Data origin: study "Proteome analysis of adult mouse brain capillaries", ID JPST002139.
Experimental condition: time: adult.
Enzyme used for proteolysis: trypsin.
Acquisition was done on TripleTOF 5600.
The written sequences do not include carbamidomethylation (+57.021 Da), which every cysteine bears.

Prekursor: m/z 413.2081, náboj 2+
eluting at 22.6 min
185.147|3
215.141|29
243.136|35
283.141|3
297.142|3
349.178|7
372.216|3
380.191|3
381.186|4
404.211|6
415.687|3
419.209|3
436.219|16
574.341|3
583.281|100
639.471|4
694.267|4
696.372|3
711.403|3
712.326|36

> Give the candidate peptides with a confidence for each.
LEFSSSR [99%]

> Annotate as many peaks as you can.
583.281 is y5, 712.326 is y6, 243.136 is b2, 215.141 is a2, 436.219 is y4, 349.178 is y3, 404.211 is precursor-H2O^2, 283.141 is y5-H2O^2

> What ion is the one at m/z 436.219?
It is y4 at m/z 436.219: the last 4 residues (SSSR), charge 1+.

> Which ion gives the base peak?
Ion y5 is the peak at m/z 583.281: the last 5 residues (FSSSR), charge 1+.

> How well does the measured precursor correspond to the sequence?
The m/z should be 413.2087 in theory, so the error is -1.4 ppm.